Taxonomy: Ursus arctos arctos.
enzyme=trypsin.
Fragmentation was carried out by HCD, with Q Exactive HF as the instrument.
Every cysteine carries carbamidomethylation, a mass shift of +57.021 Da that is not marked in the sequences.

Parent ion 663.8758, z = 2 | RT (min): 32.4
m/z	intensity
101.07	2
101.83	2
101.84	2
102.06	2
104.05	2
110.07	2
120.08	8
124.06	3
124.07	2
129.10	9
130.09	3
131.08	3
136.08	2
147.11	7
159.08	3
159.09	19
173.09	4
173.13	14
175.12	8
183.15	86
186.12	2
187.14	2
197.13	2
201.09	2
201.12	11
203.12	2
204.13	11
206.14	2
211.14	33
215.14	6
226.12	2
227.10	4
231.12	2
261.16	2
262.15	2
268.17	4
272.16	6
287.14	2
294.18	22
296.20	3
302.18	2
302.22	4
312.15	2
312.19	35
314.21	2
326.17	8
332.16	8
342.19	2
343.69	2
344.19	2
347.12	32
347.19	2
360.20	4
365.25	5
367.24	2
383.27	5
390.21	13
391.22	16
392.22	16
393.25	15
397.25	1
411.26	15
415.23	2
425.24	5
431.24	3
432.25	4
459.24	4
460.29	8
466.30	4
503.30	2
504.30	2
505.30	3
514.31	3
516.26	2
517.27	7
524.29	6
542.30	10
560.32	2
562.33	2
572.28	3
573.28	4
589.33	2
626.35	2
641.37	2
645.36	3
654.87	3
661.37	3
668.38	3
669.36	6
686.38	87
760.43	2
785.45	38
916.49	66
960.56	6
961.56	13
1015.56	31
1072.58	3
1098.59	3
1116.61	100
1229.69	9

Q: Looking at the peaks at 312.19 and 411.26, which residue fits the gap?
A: Peak-to-peak difference 99.07; matches valine (V), residue mass 99.07.

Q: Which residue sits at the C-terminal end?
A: Arginine (R).

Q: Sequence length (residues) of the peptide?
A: 12 residues long.

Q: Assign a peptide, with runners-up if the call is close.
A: PITVMVPEVVSR, 99%

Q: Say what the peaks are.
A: 175.12: y1 +R | 262.15: y2 +S | 460.29: y4 +VV | 589.33: y5 +E | 686.38: y6 +P | 343.69: y6^2+ | 785.45: y7 +V | 916.49: y8 +M | 1015.56: y9 +V | 1116.61: y10 +T | 1229.69: y11 +I | 211.14: b2 +PI | 312.19: b3 +T | 411.26: b4 +V | 542.30: b5 +M | 641.37: b6 +V | 344.19: y3-17 | 668.38: y6-18 | 669.36: y6-17 | 1098.59: y10-18 | 294.18: b3-18 | 393.25: b4-18 | 524.29: b5-18 | 183.15: a2 | 383.27: a4 | 514.31: a5 | 654.87: parent-18^2+ | 173.13: internal TV-28 | 187.14: internal IT-28 | 197.13: internal VP | 201.12: internal TV | 203.12: internal VM-28 | 215.14: internal IT | 227.10: internal PE | 231.12: internal VM | 296.20: internal ITV-18 | 314.21: internal ITV | 326.17: internal VPE | 332.16: internal TVM | 425.24: internal VPEV | 102.06: imm. E | 104.05: imm. M

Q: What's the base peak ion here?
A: m/z 1116.61 is due to y10, that is, the last 10 residues (TVMVPEVVSR), charge 1+.

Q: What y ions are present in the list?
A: y1, y2, y4, y5, y6, y7, y8, y9, y10 and y11.